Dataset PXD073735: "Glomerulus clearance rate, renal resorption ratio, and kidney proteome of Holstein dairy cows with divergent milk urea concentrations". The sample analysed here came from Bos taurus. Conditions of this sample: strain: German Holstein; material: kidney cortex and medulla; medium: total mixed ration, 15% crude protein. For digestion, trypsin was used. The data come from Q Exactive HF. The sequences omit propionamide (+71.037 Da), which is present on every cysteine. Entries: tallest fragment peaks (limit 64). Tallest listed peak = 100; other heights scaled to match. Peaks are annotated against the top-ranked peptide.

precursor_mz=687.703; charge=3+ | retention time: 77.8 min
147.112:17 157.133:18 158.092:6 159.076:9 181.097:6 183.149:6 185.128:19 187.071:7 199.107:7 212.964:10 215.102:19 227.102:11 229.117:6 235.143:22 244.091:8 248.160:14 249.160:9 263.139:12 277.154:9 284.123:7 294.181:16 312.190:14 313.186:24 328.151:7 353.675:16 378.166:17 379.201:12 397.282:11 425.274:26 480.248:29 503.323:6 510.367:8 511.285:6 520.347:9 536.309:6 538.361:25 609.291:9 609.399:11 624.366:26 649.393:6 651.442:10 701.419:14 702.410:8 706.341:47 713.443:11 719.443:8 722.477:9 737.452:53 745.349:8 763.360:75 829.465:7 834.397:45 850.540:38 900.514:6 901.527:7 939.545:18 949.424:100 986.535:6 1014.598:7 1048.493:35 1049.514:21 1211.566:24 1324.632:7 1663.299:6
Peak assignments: 147.112 y1+ +K | 248.160 y2+ +T | 379.201 y3+ +M | 480.248 y4+ +T | 609.291 y5+ +E | 706.341 y6+ +P | 353.675 y6++ | 763.360 y7+ +G | 834.397 y8+ +A | 949.424 y9+ +D | 1048.493 y10+ +V | 1211.566 y11+ +Y | 1324.632 y12+ +L | 185.128 b2+ +IA | 313.186 b3+ +Q | 511.285 b5+ +PT | 624.366 b6+ +L | 737.452 b7+ +L | 850.540 b8+ +L | 181.097 y3-H2O++ | 745.349 y7-H2O+ | 719.443 b7-H2O+ | 157.133 a2+ | 159.076 int. DA-CO | 187.071 int. DA | 199.107 int. PT | 215.102 int. VD | 227.102 int. PE | 235.143 int. YV-CO | 244.091 int. DAG | 249.160 int. LY-CO | 263.139 int. YV | 277.154 int. LY | 284.123 int. GPE | 294.181 int. PTL-H2O | 312.190 int. PTL | 328.151 int. PET | 378.166 int. YVD | 425.274 int. PTLL | 503.323 int. LLLY | 538.361 int. PTLLL | 701.419 int. PTLLLY
Matches: {"IAQPTLLLYVDAGPETMTK": 0.99}
Mods: none | Monoisotopic mass: 2060.0864 Da | Matched intensity: 82% | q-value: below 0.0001 | Source protein: Adenylate kinase isoenzyme 1 (AK1, P00570) | Position in protein: 109-127 | Measured neutral mass: 2060.087 Da | Order taken from the database: I1-A2, P4-T5